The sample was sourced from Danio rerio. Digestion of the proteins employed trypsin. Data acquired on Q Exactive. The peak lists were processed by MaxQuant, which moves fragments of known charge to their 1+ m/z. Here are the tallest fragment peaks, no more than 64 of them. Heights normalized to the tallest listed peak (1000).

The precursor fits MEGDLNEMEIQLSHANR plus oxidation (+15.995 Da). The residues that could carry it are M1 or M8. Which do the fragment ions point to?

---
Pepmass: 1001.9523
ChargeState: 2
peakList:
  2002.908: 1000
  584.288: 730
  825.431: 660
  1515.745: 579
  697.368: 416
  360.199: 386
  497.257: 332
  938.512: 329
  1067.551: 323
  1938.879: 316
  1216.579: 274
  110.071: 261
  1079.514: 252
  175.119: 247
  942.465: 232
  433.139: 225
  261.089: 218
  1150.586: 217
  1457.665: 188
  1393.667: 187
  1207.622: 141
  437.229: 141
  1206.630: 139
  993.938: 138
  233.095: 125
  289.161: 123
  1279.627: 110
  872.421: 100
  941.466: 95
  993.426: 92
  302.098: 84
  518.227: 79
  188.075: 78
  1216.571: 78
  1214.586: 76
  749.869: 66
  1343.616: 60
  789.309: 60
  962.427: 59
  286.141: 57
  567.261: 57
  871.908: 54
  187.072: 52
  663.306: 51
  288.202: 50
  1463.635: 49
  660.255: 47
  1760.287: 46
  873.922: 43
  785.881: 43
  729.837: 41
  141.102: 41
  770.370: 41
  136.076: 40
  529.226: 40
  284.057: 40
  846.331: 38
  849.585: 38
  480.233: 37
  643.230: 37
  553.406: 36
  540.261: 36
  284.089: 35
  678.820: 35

The modification is placed on M8, which gives MEGDLNEM[+15.9949]EIQLSHANR. For b2 at 261.089, b4 at 433.139 and y12 at 1457.665, M8 gives a match and placement on M1 gives none.

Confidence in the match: near certain, 99%
Identified fragments: 175.119 (y1 +R) | 289.161 (y2 +N) | 360.199 (y3 +A) | 497.257 (y4 +H) | 584.288 (y5 +S) | 697.368 (y6 +L) | 825.431 (y7 +Q) | 938.512 (y8 +I) | 1067.551 (y9 +E) | 1214.586 (y10 +M[+15.9949]) | 1343.616 (y11 +E) | 1457.665 (y12 +N) | 785.881 (y13 2+ +L) | 871.908 (y15 2+ +GD) | 261.089 (b2 +ME) | 433.139 (b4 +GD) | 660.255 (b6 +LN) | 789.309 (b7 +E) | 480.233 (y4-NH3) | 567.261 (y5-NH3) | 1150.586 (y10-CH4SO) | 1279.627 (y11-CH4SO) | 663.306 (y11-H2O 2+) | 643.230 (b6-NH3) | 233.095 (a2) | 993.426 (prec-NH3 2+) | 187.072 (internal EG) | 284.089 (internal EGD-H2O) | 302.098 (internal EGD) | 518.227 (internal M[+15.9949]EIQ) | 110.071 (H immonium)